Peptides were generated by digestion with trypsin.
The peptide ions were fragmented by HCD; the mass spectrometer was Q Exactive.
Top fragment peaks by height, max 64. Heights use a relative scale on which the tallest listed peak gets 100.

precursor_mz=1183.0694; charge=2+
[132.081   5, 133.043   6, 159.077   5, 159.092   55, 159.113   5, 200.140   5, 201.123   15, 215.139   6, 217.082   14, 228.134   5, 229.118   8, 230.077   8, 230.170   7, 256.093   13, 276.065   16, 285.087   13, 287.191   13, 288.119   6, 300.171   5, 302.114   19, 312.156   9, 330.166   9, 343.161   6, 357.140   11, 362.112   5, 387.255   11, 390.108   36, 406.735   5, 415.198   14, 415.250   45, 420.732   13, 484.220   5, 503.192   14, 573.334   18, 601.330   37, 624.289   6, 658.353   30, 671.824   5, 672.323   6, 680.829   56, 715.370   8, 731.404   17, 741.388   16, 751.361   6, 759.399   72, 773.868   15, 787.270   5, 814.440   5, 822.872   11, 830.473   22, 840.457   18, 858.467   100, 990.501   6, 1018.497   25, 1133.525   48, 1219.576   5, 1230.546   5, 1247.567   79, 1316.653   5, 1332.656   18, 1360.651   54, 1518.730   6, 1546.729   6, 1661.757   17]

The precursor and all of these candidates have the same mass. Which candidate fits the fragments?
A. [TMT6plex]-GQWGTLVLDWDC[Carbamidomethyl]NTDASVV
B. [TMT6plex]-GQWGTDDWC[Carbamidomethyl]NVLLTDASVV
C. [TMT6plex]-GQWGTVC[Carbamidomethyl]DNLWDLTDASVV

Option C, [TMT6plex]-GQWGTVC[Carbamidomethyl]DNLWDLTDASVV.

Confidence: high, 99%
Peaks accounted for:
858.467,b6
1247.567,b9
759.399,b5
159.092,imm. W
1360.651,b10
1133.525,b8
415.250,b2
601.330,b3
390.108,internal-C[Carbamidomethyl]DN
658.353,b4
1018.497,b7
830.473,a6
302.114,internal-WD
1332.656,a10
573.334,a3
840.457,b6-H2O
1661.757,b12
731.404,a5
276.065,internal-C[Carbamidomethyl]D
741.388,b5-H2O
201.123,internal-TV
217.082,internal-TD
415.198,internal-LWD
503.192,internal-C[Carbamidomethyl]DNL
287.191,b1
387.255,a2
330.166,internal-DLT
312.156,internal-DLT-H2O
229.118,internal-DL
230.077,internal-DN
230.170,intact tag
133.043,imm. C(cam)
343.161,internal-DNL
1518.730,a11
1546.729,b11
215.139,internal-LT
288.119,internal-TDA
990.501,a7
1230.546,b9-NH3
1219.576,a9
228.134,internal-NL
159.077,internal-GT
300.171,internal-LW
200.140,internal-NL-CO